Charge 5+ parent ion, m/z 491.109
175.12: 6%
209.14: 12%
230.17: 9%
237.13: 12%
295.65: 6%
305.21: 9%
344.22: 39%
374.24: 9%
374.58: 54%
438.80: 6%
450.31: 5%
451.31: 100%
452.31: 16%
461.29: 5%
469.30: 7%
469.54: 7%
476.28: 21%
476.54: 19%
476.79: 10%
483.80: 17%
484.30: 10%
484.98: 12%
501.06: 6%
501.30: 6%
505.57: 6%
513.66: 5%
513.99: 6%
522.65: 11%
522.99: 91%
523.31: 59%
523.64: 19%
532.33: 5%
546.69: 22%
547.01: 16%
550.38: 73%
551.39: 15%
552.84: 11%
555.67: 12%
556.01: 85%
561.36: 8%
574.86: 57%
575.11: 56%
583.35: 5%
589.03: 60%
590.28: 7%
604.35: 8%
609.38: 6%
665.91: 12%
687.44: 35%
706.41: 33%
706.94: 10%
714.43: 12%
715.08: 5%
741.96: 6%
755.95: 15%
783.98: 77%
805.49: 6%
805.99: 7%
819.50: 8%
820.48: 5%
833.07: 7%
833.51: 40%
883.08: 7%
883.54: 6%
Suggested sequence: [TMTpro]-RK[TMTpro]LDLFANVVHVK[TMTpro] (0.99)
Theoretical neutral mass: 2450.5307 Da
Bonds covered: 9 of 12
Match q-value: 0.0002
Neutral mass: 2450.509 Da
Order taken from the database: R1-D4
Assignments: y1 +K[TMTpro] 451.31, y2 +V 550.38, y3 +H 687.44, y3²⁺ 344.22, y8²⁺ 609.38, y9²⁺ +L 665.91, b4²⁺ 561.36, b4³⁺ 374.58, b6³⁺ +LF 461.29, b7³⁺ +A 484.98, b8²⁺ +N 783.98, b8³⁺ 522.99, b9²⁺ +V 833.51, b9³⁺ 556.01, b10³⁺ +V 589.03, b2-NH3²⁺ 438.80, b4-NH3²⁺ 552.84, VH internal 237.13, tag ion 305.21

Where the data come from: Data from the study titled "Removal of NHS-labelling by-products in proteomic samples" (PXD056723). Species listed for the study: Homo sapiens and Bos taurus. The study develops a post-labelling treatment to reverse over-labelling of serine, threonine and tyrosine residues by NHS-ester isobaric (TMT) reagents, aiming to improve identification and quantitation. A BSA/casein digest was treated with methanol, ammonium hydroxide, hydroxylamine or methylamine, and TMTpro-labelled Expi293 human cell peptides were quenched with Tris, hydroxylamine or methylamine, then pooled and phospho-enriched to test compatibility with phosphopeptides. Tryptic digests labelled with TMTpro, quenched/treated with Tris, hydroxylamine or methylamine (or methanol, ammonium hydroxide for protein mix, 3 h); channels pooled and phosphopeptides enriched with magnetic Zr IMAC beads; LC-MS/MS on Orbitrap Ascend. Experimental condition: strain: Expi293; material: cell line tryptic peptides; treatment: Tris quench. Digestion: trypsin. The mass spectrometer used was Orbitrap Ascend, with HCD as the fragmentation method.